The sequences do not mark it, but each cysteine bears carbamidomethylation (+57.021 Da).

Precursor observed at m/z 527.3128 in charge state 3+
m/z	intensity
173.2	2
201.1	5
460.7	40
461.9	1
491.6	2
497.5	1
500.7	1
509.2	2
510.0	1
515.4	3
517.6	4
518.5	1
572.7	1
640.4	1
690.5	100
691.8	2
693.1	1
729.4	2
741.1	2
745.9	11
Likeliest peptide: VTPNGVAVITLDRPK
Conf.: good
Calculated mass: 1578.9093 Da; Precursor error: +4.6 ppm; Share of listed intensity explained: 81%; Backbone bonds with an ion: 3 of 14; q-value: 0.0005; Precursor neutral mass: 1578.917 Da; Stretches of unproven order: P3-L11, D12-K15
What each peak is: b2 = 201.1, y13+++ = 460.7, y4 = 515.4, y13++ = 690.5, y14++ = 741.1

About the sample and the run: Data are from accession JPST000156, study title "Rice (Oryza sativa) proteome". Material from Oryza sativa was analysed. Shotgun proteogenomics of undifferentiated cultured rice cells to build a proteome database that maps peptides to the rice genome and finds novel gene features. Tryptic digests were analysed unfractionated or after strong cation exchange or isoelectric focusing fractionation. Sample conditions: material: undifferentiated cultured cells; extract: tryptic digest; fraction: IEF fraction 5. The peptides come from proteins digested with trypsin. Data acquired on LTQ Orbitrap. Fragment masses are of low resolution, good to about 0.5 m/z.